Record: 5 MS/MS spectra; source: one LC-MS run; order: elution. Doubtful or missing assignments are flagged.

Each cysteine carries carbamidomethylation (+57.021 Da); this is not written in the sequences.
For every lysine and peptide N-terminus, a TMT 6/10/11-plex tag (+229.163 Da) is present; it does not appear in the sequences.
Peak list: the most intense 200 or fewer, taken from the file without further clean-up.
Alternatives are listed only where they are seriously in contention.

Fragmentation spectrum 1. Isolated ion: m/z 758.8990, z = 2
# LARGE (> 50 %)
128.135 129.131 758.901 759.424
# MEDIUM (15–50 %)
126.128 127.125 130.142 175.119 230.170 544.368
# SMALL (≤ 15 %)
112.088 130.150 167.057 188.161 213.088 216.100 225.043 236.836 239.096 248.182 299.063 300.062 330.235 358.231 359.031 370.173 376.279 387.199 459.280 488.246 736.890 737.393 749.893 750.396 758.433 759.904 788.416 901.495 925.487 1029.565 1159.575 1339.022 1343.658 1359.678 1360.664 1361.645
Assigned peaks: y1 +R (175.12) | y3 +PD (387.20) | y4 +T (488.25) | y10 (1159.58) | b1 +Q (358.23) | b2 +T (459.28) | b5 +NTN (788.42) | b6 +L (901.50) | b7 +Q (1029.57) | y3-NH3 (370.17) | a1 (330.24) | prec-H2O 2+ (749.89) | prec-NH3 2+ (750.40) | prec 2+ (758.90) | immonium R-NH3 (112.09) | intact tag (230.17) | tag reporter (126.13) | tag reporter (127.13) | tag reporter (128.14) | tag reporter (129.13) | tag reporter (130.14)
Peptide candidates:
1. QTNTNLQTPDR	0.99
Modifications: only the fixed ones | Intensity explained: 68% | Bonds covered: 7 of 10 | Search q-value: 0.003 | Species: Felis catus | Order taken from the database: N3-N5, P9-D10

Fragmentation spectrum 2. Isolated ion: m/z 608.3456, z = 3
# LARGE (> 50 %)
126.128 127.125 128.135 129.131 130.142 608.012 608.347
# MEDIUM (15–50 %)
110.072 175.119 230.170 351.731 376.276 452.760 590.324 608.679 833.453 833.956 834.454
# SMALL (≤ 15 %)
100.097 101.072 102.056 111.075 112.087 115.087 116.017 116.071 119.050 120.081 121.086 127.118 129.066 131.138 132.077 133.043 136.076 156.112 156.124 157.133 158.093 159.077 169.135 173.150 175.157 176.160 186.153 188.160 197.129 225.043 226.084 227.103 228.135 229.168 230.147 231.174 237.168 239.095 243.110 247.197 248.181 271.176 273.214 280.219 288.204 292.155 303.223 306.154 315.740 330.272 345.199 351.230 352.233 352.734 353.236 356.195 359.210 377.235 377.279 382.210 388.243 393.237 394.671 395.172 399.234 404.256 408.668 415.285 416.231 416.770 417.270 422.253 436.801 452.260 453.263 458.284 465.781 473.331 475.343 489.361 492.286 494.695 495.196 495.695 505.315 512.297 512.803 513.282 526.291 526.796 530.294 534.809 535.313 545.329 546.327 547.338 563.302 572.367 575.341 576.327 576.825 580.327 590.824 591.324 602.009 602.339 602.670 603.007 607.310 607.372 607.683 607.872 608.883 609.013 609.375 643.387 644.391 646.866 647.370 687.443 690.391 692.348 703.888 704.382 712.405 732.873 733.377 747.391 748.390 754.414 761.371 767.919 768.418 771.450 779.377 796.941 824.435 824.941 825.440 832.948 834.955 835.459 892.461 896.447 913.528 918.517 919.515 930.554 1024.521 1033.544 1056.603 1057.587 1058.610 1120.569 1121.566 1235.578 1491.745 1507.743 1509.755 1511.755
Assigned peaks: y1 +K (376.28) | y6 (930.55) | y6 2+ (465.78) | y10 2+ (703.89) | b1 +D (345.20) | b2 +A (416.23) | b3 +F (563.30) | b4 +E (692.35) | b5 +S (779.38) | b6 +I (892.46) | y4-NH3 (687.44) | y6-NH3 (913.53) | b5-H2O (761.37) | a2 (388.24) | prec-H2O 3+ (602.01) | prec-NH3 3+ (602.34) | prec 3+ (608.01) | immonium E (102.06) | immonium R-NH3 (112.09) | immonium F (120.08) | intact tag (230.17) | tag reporter (126.13) | tag reporter (127.13) | tag reporter (128.14) | tag reporter (129.13) | tag reporter (130.14) | tag reporter (131.14) | immonium F 13C (121.09) | intact tag 13C (231.17) | y1 13C (377.28) | prec-NH3 3+ 13C (602.67) | prec-NH3 3+ 13C2 (603.01) | prec 3+ 13C (608.35) | prec 3+ 13C2 (608.68) | prec 3+ 13C3 (609.01)
Peptide candidates:
1. DAFESIPEATRK selected as M+1	0.65

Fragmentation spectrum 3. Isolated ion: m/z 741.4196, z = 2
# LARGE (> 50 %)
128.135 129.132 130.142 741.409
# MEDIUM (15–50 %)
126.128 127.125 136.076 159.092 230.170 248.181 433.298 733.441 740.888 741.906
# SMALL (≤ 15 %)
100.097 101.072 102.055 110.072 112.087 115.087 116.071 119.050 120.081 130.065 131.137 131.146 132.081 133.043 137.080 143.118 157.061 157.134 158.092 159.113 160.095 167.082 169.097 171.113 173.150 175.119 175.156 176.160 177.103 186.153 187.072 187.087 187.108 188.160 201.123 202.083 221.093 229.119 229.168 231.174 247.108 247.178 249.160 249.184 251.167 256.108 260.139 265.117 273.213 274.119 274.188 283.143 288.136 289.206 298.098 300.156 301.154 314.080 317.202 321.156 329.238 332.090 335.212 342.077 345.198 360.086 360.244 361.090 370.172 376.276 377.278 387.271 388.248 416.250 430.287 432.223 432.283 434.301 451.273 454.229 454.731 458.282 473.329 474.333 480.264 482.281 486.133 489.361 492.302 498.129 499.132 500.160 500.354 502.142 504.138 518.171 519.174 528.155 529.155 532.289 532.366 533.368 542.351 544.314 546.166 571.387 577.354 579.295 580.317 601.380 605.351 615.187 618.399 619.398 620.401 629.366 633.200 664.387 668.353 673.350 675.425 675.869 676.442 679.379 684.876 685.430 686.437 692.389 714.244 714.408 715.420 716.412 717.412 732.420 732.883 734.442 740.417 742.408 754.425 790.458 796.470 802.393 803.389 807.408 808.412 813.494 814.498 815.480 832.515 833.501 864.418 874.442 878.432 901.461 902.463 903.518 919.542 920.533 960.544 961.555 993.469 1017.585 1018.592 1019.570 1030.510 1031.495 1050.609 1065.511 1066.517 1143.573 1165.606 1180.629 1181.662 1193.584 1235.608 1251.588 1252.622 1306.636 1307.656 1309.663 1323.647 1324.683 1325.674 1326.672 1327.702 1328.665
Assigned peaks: y2 +KL (489.36) | y3 +E (618.40) | y4 +G (675.43) | y5 +D (790.46) | y6 +L (903.52) | y7 +F (1050.61) | y8 +D (1165.61) | b1 +S (317.20) | b2 +D (432.22) | b3 +F (579.30) | b4 +L (692.39) | b5 +D (807.41) | b6 +G (864.42) | b7 +E (993.47) | b8 2+ +K (675.87) | y3-NH3 (601.38) | a1 (289.21) | a4 (664.39) | prec-H2O 2+ (732.42) | immonium E (102.06) | immonium F (120.08) | intact tag (230.17) | tag reporter (126.13) | tag reporter (127.13) | tag reporter (128.14) | tag reporter (129.13) | tag reporter (130.14) | tag reporter (131.14) | tag reporter (131.15) | intact tag 13C (231.17) | b5 13C (808.41)
Peptide candidates:
1. SDFLDGEKL	0.85
Modifications: only the fixed ones | Intensity explained: 40% | Bonds covered: 8 of 8 | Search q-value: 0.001 | Species: Felis catus | Order taken from the database: none

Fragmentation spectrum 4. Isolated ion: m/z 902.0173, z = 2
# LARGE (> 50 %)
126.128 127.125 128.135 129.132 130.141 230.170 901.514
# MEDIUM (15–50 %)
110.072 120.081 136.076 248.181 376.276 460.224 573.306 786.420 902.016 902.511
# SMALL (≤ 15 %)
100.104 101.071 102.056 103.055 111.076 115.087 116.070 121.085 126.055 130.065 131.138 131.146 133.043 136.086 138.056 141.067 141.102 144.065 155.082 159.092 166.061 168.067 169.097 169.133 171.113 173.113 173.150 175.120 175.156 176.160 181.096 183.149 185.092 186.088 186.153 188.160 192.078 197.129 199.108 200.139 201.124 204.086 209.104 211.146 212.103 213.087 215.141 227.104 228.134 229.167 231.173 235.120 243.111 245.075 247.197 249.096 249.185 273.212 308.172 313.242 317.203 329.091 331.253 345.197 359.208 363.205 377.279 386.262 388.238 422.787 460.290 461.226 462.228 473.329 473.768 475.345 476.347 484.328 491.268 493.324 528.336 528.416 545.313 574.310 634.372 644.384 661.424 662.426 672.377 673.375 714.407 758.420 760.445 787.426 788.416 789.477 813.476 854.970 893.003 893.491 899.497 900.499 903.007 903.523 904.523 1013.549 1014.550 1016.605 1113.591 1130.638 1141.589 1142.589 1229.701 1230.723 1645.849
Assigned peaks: y1 +K (376.28) | y2 +V (475.35) | y3 +W (661.42) | y4 +Q (789.48) | y6 +IN (1016.61) | y7 +N (1130.64) | y8 +V (1229.70) | b1 +D (345.20) | b2 +D (460.22) | b3 +L (573.31) | b4 +V (672.38) | b5 +N (786.42) | b6 +I (899.50) | b7 +N (1013.55) | b8 +Q (1141.59) | a1 (317.20) | a3 (545.31) | a4 (644.38) | a5 (758.42) | prec-NH3 2+ (893.00) | prec 2+ (901.51) | NI-CO internal (200.14) | NI internal (228.13) | NQ internal (243.11) | immonium Q (101.07) | immonium W (159.09) | intact tag (230.17) | tag reporter (126.13) | tag reporter (127.13) | tag reporter (128.14) | tag reporter (129.13) | tag reporter (130.14) | tag reporter (131.14) | tag reporter (131.15) | intact tag 13C (231.17) | y1 13C (377.28) | b2 13C (461.23) | b2 13C2 (462.23) | y2 13C (476.35) | b3 13C (574.31) | y3 13C (662.43) | b4 13C (673.38) | b5 13C (787.43) | b6 13C (900.50) | prec 2+ 13C (902.02) | prec 2+ 13C2 (902.51) | prec 2+ 13C3 (903.01) | b7 13C (1014.55) | b8 13C (1142.59)
Peptide candidates:
1. DDLVNINQWVK selected as M+1	0.99
Modifications: only the fixed ones | Intensity explained: 79% | Bonds covered: 10 of 10 | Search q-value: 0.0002 | Species: Felis catus | Order taken from the database: none

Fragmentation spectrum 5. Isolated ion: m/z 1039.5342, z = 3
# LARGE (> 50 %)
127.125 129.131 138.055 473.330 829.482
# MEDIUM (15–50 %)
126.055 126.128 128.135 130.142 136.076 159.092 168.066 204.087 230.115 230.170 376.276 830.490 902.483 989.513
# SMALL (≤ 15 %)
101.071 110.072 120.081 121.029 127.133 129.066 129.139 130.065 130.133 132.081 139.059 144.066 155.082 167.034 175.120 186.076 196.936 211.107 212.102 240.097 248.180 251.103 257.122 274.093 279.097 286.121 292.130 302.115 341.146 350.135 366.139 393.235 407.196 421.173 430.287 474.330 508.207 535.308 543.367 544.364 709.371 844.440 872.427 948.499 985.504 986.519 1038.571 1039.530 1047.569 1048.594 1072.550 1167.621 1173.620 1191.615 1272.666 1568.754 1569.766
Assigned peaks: y1 +K (376.28) | y2 +P (473.33) | y3 +A (544.36) | y6 +PGM (829.48) | b2 +VT (430.29) | b3 +I (543.37) | b7 (948.50) | b8 +V (1047.57) | b10 +GS (1191.62) | b13 +YVD (1568.75) | b10-H2O (1173.62) | prec 3+ (1039.53) | PGM internal (286.12) | YQ(deam)Q internal (421.17) | immonium Q (101.07) | immonium Y (136.08) | immonium W (159.09) | intact tag (230.17) | tag reporter (126.13) | tag reporter (127.13) | tag reporter (127.13) | tag reporter (128.14) | tag reporter (129.13) | tag reporter (129.14) | tag reporter (130.13) | tag reporter (130.14) | y2 13C (474.33) | y6 13C (830.49) | b13 13C (1569.77)
Peptide candidates:
1. VTISCTGVGSYVDWYQ(deam)QIPGMAPK	0.40
2. VTISCTGVGSYVDWYQQ(deam)IPGMAPK	0.25
3. VTISCTGVGSYVDWYQQIPGMAPK selected as M+1	0.20
A deamidated peptide is hard to tell from a heavier isotope of the unmodified one.

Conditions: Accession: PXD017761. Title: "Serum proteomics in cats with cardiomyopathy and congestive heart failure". The sample was sourced from Felis catus. The sample: material: serum. Peptides were generated by digestion with trypsin. MS used: Q Exactive.